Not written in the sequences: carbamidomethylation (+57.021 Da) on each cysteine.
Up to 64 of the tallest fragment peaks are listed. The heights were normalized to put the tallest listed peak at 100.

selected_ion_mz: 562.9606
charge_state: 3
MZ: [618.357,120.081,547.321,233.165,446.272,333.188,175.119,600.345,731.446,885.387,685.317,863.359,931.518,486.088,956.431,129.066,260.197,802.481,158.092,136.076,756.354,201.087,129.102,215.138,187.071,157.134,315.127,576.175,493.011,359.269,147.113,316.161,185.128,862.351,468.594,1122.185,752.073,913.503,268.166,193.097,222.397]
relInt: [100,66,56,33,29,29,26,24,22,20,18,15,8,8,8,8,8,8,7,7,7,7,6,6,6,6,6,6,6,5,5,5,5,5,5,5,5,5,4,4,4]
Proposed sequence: AGEQADLAEALATLSAR (firm, 99%)
Calculated mass: 1685.8584 Da | Error: +0.9 ppm | Explained intensity: 68% | Neutral mass: 1685.860 Da | Order not fixed by the main ion series: A1-G2, E3-L7, S15-A16
Peak identities:
* 129.07 = b2+
* 157.13 = internal-LA-CO
* 158.09 = y1-NH3+
* 175.12 = y1+
* 185.13 = internal-LA
* 187.07 = internal-GE
* 201.09 = internal-AE
* 215.14 = internal-TL
* 315.13 = internal-GEQ
* 316.16 = y3-NH3+
* 333.19 = y3+
* 446.27 = y4+
* 547.32 = y5+
* 600.35 = y6-H2O+
* 618.36 = y6+
* 685.32 = b7+
* 731.45 = y7+
* 756.35 = b8+
* 802.48 = y8+
* 885.39 = b9+
* 913.50 = y9-H2O+
* 931.52 = y9+
* 956.43 = b10+

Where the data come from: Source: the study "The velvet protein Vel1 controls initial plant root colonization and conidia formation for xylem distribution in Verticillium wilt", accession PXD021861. Derived from Verticillium dahliae JR2. The sample: strain: JR2; material: mycelium; medium: potato dextrose medium; time: 72 h growth; extract: GFP-Trap affinity pull-down. Cleaved with trypsin. The measurements were made on Q Exactive HF. The peak lists were processed by MaxQuant, which moves fragments of known charge to their 1+ m/z.